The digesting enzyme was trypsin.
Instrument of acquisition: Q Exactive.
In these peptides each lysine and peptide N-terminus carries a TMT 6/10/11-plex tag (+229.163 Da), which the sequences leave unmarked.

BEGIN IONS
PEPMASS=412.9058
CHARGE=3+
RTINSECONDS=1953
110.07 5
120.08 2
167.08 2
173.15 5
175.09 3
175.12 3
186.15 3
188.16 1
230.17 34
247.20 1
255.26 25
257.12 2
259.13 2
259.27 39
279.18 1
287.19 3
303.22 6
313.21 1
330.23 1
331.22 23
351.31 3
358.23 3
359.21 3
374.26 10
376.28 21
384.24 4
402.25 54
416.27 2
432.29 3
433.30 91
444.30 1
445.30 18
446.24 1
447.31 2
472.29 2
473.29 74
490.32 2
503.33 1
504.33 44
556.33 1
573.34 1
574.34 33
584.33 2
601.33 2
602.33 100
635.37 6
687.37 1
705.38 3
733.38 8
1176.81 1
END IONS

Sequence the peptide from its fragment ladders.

Precursor at m/z 412.9058 and 3+, hence neutral mass 1235.696 Da.

The y ions, taken from the C-terminus, build up from water plus a proton (19.018):
y1 376.28: +357.26 = K(+229.16)
y2 433.30: +57.02 = G
y3 504.33: +71.03 = A
y4 635.37: +131.04 = M
Gap between the last y ion and the whole peptide (MH+): 601.33 = a mass that would fit W + W, after taking off the terminal +229.16

For the b series, read from the N-terminus and start from a proton (1.007):
b1 331.22: +330.21 = T with the terminal +229.16
b2 402.25: +71.03 = A
b3 473.29: +71.04 = A
b4 602.33: +129.04 = E
b5 733.38: +131.05 = M
Delta (MH+ - H2O - last b): 485.31 = a gap consistent with K(+229.16) + Q

This spectrum was matched to TAAEMAGK, which has a computed mass of 1235.695 Da.

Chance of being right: 0.99
Identified fragments:
  230.17 cleaved tag
  303.22 a1
  331.22 b1
  374.26 a2
  376.28 y1
  384.24 b2-H2O
  402.25 b2
  416.27 y2-NH3
  433.30 y2
  445.30 a3
  473.29 b3
  504.33 y3
  574.34 a4
  584.33 b4-H2O
  602.33 b4
  635.37 y4
  705.38 a5
  733.38 b5